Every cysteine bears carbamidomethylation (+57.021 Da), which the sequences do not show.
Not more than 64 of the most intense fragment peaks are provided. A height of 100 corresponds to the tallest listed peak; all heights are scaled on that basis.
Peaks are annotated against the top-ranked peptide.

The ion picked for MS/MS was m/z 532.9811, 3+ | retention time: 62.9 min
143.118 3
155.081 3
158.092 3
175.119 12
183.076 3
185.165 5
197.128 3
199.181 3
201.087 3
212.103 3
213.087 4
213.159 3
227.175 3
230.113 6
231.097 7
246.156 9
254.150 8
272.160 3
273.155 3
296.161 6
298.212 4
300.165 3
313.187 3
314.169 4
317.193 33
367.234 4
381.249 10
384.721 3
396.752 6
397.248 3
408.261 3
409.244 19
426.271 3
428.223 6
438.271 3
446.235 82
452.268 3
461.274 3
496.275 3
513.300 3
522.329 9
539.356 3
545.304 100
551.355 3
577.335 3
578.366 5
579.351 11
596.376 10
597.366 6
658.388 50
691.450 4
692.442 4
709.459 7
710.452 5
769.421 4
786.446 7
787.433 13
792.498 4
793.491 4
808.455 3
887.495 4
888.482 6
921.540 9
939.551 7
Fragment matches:
m/z 175.119: y1
m/z 246.156: y2
m/z 317.193: y3
m/z 446.235: y4
m/z 545.304: y5
m/z 273.155: y5²⁺
m/z 658.388: y6
m/z 787.433: y7
m/z 888.482: y8
m/z 313.187: b3
m/z 426.271: b4
m/z 539.356: b5
m/z 596.376: b6
m/z 709.459: b7
m/z 939.551: b9
m/z 158.092: y1-NH3
m/z 300.165: y3-NH3
m/z 428.223: y4-H2O
m/z 769.421: y7-H2O
m/z 577.335: y11-H2O²⁺
m/z 183.076: b2-NH3
m/z 296.161: b3-NH3
m/z 408.261: b4-H2O
m/z 409.244: b4-NH3
m/z 522.329: b5-NH3
m/z 578.366: b6-H2O
m/z 579.351: b6-NH3
m/z 691.450: b7-H2O
m/z 792.498: b8-H2O
m/z 921.540: b9-H2O
m/z 185.165: int LV-CO
m/z 199.181: int LL-CO
m/z 201.087: int EA
m/z 213.087: int TQ[Deamidated]-H2O
m/z 213.159: int LV
m/z 227.175: int LL
m/z 231.097: int TQ[Deamidated]
m/z 254.150: int GLT-H2O
m/z 272.160: int GLT
m/z 298.212: int ALL
Likeliest peptide: QALLLGLTQ[Deamidated]LVEAAR
Assignment confidence: very high, 99%
Modified residues: deamidation on Q9 | Elemental formula: C71H125N19O22 | Bond coverage: 12 of 14 | Species: Homo sapiens | Measured neutral mass: 1595.921 Da | Order not fixed by the main ion series: Q1-L3

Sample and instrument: Biological source: Homo sapiens. Digest: trypsin. Method used for fragmentation: HCD.